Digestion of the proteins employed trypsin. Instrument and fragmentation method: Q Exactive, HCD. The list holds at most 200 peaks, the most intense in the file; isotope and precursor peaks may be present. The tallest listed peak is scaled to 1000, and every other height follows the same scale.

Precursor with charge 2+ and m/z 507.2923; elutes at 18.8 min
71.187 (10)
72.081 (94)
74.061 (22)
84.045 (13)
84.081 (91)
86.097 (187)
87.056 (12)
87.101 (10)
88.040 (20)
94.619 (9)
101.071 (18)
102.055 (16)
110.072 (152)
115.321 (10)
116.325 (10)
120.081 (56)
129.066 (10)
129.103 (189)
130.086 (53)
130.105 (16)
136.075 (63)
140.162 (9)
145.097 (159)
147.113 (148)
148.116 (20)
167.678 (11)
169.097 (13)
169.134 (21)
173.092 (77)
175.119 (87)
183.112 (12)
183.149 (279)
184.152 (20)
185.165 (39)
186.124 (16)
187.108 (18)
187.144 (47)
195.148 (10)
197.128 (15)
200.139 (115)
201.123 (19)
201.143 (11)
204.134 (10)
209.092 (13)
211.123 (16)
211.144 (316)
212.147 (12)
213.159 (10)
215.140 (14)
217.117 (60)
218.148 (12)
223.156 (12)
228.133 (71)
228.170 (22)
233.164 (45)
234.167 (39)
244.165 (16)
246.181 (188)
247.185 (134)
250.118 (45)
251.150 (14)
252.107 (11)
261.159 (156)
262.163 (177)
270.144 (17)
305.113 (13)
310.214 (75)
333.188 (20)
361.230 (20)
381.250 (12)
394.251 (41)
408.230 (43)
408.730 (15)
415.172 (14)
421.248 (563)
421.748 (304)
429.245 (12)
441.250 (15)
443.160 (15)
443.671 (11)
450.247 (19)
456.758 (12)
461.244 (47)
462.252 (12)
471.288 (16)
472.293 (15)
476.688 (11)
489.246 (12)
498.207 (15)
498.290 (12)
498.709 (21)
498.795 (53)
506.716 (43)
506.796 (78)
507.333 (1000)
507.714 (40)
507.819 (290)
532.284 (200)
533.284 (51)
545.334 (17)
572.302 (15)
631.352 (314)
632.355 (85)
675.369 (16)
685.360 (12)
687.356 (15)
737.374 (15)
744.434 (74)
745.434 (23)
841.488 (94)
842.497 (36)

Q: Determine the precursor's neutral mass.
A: Multiplying (m/z − 1.00728) by 2 gives a neutral mass of 1012.570 Da.

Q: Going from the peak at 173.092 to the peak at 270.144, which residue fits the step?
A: The gap comes to 97.052. The residue that fits is proline (P), residue mass 97.053.

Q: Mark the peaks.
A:
175.119  y1 +R
333.188  y3 +TG
461.244  y4 +Q
532.284  y5 +A
631.352  y6 +V
744.434  y7 +L
841.488  y8 +P
421.248  y8 2+
173.092  b2 +TA
270.144  b3 +P
74.061  a1
145.097  a2
498.290  precursor-H2O 2+
310.214  internal PLV
381.250  internal APLV
72.081  imm(V)
84.045  imm(Q-NH3)
86.097  imm(L/I)
101.071  imm(Q)
87.101  imm(L/I) isotope
421.748  y8 2+ isotope
462.252  y4 isotope
533.284  y5 isotope
632.355  y6 isotope
745.434  y7 isotope
842.497  y8 isotope

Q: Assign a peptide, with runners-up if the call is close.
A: TAPLVAQTGR
ID confidence: 0.99

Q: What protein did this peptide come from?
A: Cuticle protein (PSYICH_LOCUS9883, A0A9P0GGE9), residues 182 to 191.

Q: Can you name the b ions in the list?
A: b2 and b3.

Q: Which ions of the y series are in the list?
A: y1, y3, y4, y5, y6, y7 and y8.

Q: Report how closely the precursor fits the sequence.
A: Against the calculated m/z of 507.2905, the error is +3.5 ppm.